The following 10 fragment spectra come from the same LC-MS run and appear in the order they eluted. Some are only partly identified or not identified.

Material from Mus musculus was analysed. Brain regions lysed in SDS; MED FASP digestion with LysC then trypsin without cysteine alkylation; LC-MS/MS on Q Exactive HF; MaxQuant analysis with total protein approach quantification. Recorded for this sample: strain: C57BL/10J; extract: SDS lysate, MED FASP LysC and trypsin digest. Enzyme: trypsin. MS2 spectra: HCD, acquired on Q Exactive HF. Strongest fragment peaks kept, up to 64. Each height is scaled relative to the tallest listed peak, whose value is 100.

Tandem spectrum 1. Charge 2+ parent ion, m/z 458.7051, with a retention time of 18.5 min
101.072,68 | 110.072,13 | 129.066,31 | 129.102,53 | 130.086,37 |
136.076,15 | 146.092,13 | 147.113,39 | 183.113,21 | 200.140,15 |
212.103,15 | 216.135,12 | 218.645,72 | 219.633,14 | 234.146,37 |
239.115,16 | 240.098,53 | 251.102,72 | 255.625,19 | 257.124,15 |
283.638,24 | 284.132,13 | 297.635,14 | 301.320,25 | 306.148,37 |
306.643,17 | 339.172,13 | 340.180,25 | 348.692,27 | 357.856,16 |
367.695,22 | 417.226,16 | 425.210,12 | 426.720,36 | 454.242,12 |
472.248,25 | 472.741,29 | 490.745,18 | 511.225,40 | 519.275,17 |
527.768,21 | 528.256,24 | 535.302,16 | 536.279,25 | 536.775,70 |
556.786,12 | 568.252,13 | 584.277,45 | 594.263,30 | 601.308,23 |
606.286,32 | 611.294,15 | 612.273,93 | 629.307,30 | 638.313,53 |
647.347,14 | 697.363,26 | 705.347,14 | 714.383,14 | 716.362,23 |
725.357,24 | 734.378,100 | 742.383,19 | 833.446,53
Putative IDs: unassigned
A peptide near this m/z would explain some peaks: QQRDTIQQVSQRESK (4+), giving y1 147.113, y2 234.146, b2 257.124, b4 528.256, y5 647.347, y6 734.378, b6 742.383, y7 833.446

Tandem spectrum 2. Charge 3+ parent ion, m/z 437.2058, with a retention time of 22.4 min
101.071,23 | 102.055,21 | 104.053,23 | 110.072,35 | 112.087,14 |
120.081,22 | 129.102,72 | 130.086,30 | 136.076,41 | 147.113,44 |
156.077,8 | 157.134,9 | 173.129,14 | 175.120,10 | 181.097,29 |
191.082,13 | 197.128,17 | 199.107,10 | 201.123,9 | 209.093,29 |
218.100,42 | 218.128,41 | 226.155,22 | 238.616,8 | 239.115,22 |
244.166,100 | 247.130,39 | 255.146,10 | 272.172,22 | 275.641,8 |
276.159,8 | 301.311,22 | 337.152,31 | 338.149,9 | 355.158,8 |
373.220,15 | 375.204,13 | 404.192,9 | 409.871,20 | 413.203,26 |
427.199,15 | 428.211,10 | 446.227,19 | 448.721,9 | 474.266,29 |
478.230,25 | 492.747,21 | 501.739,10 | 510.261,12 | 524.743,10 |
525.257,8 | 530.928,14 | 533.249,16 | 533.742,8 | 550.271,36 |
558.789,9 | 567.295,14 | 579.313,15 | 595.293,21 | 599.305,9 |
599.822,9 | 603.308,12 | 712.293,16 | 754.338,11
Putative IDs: none found

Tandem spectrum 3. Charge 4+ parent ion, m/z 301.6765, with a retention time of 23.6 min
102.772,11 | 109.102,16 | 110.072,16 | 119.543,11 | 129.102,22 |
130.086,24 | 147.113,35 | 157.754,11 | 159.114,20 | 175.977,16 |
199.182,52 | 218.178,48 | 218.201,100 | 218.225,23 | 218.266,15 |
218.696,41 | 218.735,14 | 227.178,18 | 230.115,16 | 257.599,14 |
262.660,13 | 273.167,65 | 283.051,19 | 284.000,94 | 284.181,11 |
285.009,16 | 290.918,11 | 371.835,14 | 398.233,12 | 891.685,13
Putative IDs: no confident match

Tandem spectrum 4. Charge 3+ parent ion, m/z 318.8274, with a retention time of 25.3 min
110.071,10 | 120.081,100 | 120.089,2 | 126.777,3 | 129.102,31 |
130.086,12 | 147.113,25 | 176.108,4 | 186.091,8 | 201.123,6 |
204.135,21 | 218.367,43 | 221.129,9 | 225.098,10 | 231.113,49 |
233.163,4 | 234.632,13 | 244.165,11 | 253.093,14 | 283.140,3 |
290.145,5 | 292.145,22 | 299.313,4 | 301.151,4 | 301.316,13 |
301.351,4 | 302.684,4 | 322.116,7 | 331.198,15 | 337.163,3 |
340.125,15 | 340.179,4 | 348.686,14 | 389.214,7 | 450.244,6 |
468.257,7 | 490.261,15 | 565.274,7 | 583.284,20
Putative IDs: no reliable match

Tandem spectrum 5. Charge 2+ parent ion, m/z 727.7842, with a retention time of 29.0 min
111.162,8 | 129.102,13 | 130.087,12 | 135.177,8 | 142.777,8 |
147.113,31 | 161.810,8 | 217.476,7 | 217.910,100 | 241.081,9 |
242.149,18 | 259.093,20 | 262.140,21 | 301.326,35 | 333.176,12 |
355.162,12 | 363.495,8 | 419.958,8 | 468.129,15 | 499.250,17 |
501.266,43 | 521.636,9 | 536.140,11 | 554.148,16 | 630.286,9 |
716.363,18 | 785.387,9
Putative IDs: unidentified

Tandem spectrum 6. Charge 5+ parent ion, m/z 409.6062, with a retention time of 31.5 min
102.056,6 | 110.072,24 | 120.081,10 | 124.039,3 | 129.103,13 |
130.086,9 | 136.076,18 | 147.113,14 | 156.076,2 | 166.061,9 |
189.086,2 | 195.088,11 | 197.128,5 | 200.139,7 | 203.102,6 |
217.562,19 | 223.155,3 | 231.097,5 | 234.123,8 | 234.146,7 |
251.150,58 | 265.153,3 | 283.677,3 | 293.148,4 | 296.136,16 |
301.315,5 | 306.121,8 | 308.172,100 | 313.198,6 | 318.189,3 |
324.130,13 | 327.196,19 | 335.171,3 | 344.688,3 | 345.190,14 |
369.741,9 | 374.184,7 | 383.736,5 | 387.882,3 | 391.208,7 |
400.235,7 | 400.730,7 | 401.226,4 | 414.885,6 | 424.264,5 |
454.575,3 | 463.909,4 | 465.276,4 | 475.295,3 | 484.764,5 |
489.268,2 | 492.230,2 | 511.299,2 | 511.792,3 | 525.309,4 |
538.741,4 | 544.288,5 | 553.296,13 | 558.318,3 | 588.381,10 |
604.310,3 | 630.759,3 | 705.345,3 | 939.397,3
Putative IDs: no reliable match

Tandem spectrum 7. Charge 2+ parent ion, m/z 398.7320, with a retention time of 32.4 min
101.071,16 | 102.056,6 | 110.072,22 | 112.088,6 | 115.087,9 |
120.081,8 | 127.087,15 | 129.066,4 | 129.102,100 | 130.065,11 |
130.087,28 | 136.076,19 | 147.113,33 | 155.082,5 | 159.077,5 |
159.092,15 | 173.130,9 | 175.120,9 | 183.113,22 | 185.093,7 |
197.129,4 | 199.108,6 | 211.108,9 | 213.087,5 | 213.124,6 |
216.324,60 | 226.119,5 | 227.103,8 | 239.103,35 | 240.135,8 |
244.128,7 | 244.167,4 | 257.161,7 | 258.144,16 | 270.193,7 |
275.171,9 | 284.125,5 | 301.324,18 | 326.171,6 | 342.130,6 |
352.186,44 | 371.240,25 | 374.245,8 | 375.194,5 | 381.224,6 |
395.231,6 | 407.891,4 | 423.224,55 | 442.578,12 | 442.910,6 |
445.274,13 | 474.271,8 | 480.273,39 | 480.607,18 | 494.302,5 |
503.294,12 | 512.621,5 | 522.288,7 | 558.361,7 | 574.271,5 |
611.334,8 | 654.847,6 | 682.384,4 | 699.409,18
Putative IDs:
* VPEPVQK 45%
Annotated peaks:
mz,ion
101.071,imm(Q)
102.056,imm(E)
129.102,y1-H2O
130.087,y1-NH3
147.113,y1
197.129,b2
257.161,y2-H2O
258.144,y2-NH3
275.171,y2
326.171,b3
395.231,a4
423.224,b4
522.288,b5

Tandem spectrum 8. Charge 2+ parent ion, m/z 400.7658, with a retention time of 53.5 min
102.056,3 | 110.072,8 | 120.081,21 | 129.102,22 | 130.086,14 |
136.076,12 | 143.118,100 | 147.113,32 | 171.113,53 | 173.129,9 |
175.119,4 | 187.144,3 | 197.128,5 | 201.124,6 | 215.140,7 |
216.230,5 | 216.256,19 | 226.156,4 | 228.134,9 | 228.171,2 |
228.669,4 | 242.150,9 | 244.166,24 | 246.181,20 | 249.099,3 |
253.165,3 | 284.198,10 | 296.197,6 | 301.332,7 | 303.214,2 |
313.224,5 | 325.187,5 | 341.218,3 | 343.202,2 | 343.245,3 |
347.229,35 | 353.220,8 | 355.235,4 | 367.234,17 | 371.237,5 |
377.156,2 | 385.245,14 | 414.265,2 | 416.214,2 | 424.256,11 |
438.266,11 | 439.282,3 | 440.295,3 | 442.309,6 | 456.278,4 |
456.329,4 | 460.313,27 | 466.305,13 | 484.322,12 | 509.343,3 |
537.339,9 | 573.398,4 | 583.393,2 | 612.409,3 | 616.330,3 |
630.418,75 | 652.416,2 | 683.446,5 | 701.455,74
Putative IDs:
* VAGILTVK 98%
Error: +0.4 ppm
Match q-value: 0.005
Protein's organism: Mus musculus
Annotated peaks:
mz,ion
129.102,y1-H2O
130.086,y1-NH3
143.118,a2
147.113,y1
171.113,b2
173.129,int(TV-CO)
187.144,int(LT-CO)
197.128,int(LT-H2O)
201.124,int(TV)
215.140,int(LT)
228.134,b3
228.171,y2-H2O
242.150,int(AGI)
246.181,y2
284.198,int(GIL)
313.224,a4
341.218,b4
347.229,y3
355.235,int(AGIL)
385.245,int(GILT)
460.313,y4
537.339,b6-H2O
573.398,y5
612.409,y6-H2O
630.418,y6
683.446,y7-H2O
701.455,y7
Probably co-isolated: LRTIVSIGDPK (3+), giving y2 244.166, y4 416.214, b4 484.322, b5 583.393, y6 616.330

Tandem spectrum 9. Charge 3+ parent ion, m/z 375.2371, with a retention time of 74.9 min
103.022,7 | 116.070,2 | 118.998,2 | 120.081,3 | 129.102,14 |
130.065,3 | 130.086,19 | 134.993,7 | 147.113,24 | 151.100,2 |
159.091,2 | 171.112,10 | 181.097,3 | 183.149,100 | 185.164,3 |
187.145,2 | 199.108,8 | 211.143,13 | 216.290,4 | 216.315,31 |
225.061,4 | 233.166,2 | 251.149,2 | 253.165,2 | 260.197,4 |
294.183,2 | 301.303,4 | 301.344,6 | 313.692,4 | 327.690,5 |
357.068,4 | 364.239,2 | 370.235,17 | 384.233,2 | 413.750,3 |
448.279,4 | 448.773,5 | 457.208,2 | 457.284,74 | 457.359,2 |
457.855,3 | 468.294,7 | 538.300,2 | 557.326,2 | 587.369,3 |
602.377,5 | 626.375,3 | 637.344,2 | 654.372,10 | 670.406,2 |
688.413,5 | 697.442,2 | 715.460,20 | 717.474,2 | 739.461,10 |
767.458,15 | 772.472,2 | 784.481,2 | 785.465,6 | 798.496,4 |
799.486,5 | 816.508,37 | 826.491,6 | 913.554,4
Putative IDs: none found

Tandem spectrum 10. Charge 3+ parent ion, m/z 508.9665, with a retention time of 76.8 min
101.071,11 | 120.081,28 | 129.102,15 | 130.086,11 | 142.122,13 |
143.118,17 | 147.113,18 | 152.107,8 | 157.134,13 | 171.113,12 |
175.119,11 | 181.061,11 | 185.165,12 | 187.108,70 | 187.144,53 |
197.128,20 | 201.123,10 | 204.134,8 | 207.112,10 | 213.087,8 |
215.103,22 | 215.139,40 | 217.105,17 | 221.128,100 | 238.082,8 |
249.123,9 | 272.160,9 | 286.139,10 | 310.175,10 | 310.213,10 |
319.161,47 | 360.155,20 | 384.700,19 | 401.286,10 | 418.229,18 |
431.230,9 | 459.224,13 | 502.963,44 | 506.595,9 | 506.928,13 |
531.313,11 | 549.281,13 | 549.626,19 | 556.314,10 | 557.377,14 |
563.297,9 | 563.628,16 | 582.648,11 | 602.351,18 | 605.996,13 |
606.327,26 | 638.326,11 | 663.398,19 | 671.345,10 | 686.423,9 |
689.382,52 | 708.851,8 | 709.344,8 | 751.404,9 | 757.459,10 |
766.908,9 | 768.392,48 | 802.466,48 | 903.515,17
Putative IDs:
* QAIDRALAEGVLLR 80%
Annotated peaks:
mz,ion
101.071,a1
175.119,y1
401.286,y3
502.963,precursor-H2O+++
557.377,y5
638.326,b6-NH3
663.398,y12++
686.423,y6
751.404,b7-NH3
757.459,y7
Probably co-isolated: LTLSALVDGK (2+), giving y1 147.113, y2 204.134, b2 215.139, y3 319.161, y4 418.229, y5 531.313, y6 602.351, y7 689.382, y8 802.466, y9 903.515